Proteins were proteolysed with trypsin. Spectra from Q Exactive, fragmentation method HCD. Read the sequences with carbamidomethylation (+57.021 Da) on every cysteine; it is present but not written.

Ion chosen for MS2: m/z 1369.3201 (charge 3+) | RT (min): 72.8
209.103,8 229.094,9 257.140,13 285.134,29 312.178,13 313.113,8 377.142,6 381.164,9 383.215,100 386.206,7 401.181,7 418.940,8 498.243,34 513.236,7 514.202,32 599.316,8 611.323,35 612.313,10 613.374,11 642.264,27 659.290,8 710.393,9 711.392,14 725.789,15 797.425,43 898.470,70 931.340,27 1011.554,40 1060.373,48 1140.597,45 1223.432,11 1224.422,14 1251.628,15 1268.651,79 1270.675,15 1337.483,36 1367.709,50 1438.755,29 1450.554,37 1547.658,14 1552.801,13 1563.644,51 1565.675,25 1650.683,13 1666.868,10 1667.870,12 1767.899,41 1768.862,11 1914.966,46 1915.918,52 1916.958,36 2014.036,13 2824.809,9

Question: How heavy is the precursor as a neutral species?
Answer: The m/z less the proton mass (1.00728), all multiplied by 3, is 4104.938 Da.

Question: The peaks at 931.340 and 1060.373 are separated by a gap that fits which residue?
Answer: Observed 129.033, residue mass 129.043, matched to glutamate (E).

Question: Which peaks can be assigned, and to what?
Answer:
ion	m/z
y2 +HR	312.178
y3 +A	383.215
y4 +D	498.243
y5 +L	611.323
y6 +V	710.393
y7 +S	797.425
y8 +T	898.470
y9 +I	1011.554
y10 +E	1140.597
y11 +Q	1268.651
y12 +V	1367.709
y13 +A	1438.755
y14 +N	1552.801
y15 +N	1666.868
y16 +T	1767.899
y17 +F	1914.966
y18 +V	2014.036
b2 +HF	285.134
b4 +ND	514.202
b5 +Q	642.264
b7 +CE	931.340
b8 +E	1060.373
b9 +Y	1223.432
b10 +N	1337.483
b11 +L	1450.554
b11^2	725.789
b12 +L	1563.644
b13 +S	1650.683
y11-17	1251.628
b3-18	381.164
a2	257.140
int AH	209.103
int NN	229.094
int FND	377.142
y15 iso1	1667.870

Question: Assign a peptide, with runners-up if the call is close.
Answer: HFNDQCEEYNLLSGNTGLVFTNNAVQEITSVLDAHR
Reliability: very high, 99%

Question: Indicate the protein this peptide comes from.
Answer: 60S acidic ribosomal protein P0 (LMXM_27_1380, E8NHJ8), residues 78 to 113.